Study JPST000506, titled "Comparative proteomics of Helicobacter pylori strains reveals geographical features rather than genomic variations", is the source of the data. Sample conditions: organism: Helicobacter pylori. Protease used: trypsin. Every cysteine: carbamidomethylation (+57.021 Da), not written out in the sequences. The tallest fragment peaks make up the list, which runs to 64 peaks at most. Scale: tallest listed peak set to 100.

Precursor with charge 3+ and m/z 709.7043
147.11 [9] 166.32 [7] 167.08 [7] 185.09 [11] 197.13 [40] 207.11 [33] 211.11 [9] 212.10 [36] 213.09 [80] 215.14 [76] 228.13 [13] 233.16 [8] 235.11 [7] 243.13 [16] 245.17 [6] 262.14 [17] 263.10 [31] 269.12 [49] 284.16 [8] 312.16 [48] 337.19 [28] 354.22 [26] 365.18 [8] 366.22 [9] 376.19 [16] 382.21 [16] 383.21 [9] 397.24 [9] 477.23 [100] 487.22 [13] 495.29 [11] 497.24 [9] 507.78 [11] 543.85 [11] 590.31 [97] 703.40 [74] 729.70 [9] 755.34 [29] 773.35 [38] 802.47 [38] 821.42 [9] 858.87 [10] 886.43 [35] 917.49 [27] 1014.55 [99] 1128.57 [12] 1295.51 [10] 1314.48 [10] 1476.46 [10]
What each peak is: 147.11 is y1, 262.14 is y2, 376.19 is y3, 477.23 is y4, 590.31 is y5, 703.40 is y6, 802.47 is y7, 917.49 is y8, 1014.55 is y9, 507.78 is y9^2+, 243.13 is b2, 773.35 is b7, 886.43 is b8, 487.22 is b4-18, 755.34 is b7-18, 215.14 is a2, 185.09 is internal-DP-28, 212.10 is internal-PN, 213.09 is internal-DP, 228.13 is internal-LN, 235.11 is internal-FD-28, 263.10 is internal-FD, 269.12 is internal-PNG, 312.16 is internal-PDV, 382.21 is internal-PNGI, 495.29 is internal-PNGIL, 383.21 is internal-PNGI 13C
Plausible peptides:
1. ELFDPNGILNPDVIITNDK | 50%
2. ELFDPNGLLNPDVIITNDK | 50%
Mass alone cannot separate the I and L versions.
Precursor neutral mass: 2126.091 Da